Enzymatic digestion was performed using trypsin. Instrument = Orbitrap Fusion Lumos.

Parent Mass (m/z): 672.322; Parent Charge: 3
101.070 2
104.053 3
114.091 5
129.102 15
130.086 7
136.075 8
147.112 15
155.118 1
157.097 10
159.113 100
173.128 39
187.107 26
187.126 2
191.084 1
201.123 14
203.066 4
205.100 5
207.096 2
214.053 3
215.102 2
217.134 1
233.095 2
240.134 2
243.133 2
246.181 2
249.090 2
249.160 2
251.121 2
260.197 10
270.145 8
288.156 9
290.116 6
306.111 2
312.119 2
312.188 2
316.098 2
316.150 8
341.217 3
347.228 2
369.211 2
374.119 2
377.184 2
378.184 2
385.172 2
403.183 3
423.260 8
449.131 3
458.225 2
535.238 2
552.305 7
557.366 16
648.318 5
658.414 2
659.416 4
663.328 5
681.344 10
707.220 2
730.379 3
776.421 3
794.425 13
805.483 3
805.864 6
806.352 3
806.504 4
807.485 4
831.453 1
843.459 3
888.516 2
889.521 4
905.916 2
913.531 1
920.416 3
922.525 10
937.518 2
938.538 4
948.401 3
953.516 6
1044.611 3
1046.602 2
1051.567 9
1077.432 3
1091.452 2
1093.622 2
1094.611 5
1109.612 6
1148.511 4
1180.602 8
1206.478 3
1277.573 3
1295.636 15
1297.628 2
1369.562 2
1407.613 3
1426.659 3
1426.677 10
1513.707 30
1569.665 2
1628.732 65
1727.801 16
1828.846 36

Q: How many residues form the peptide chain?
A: The peptide is 17 residues long.

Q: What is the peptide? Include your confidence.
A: SVTVDSMDEEKIEEYLK (almost certain)

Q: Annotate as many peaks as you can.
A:
- 104.053: immonium M
- 129.102: y1-H2O
- 130.086: y1-NH3
- 136.075: immonium Y
- 147.112: y1
- 159.113: a2
- 173.128: int. VT-CO
- 187.107: b2
- 201.123: int. VT
- 203.066: int. DS
- 215.102: int. VD
- 243.133: int. IE
- 260.197: y2
- 270.145: b3-H2O
- 288.156: b3
- 316.150: int. TVD
- 369.211: b4-H2O
- 374.119: int. DEE
- 403.183: int. TVDS
- 423.260: y3
- 449.131: int. DSMD
- 535.238: int. IEEY
- 552.305: y4
- 648.318: y10²⁺
- 663.328: y5-H2O
- 681.344: y5
- 776.421: y6-H2O
- 794.425: y6
- 805.864: y13-H2O²⁺
- 806.352: y13-NH3²⁺
- 905.916: y15-H2O²⁺
- 922.525: y7
- 1051.567: y8
- 1180.602: y9
- 1295.636: y10
- 1426.677: y11
- 1513.707: y12
- 1628.732: y13
- 1727.801: y14
- 1828.846: y15

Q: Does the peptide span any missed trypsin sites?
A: 1 missed, following K11.